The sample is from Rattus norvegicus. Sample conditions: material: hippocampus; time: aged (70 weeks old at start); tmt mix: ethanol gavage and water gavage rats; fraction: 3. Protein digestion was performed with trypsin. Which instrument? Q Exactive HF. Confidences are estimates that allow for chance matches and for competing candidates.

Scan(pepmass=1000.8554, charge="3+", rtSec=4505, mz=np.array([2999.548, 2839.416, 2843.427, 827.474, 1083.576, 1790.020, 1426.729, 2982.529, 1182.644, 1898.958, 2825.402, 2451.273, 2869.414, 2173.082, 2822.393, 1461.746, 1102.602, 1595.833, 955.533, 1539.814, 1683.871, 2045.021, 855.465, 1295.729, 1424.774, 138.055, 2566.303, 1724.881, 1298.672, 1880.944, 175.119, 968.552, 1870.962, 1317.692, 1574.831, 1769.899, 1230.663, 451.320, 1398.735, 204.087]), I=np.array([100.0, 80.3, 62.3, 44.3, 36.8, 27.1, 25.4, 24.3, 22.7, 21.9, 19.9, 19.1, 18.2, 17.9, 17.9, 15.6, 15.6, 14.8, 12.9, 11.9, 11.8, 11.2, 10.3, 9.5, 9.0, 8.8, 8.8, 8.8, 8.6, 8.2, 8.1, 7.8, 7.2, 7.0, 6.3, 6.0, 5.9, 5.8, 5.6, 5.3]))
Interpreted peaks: 175.119 is y(1) | 827.474 is y(8) | 955.533 is y(9) | 1102.602 is y(10) | 1230.663 is y(11) | 1298.672 is b(8) | 1317.692 is y(12) | 1398.735 is a(9) | 1426.729 is b(9) | 1461.746 is y(14) | 1539.814 is b(10) | 1574.831 is y(15) | 1683.871 is b(12) | 1870.962 is a(14) | 1880.944 is b(14)-H2O | 1898.958 is b(14)
Peptide: (+304.21)-EDRPVSFYQLGSSQFQPNAVSLAR
Estimated confidence: 0.90
Modifications: a TMTpro tag on the N-terminus
Chemical formula: C127[13C]7H207N35[15N]2O41
Theoretical neutral mass: 2999.5426 Da
Precursor error: +0.6 ppm
Matched intensity: 28%
Taxon: Rattus norvegicus
Observed mass: 2999.544 Da
Order not shown by the fragments: E1-Y8, G11-S12, P17-A23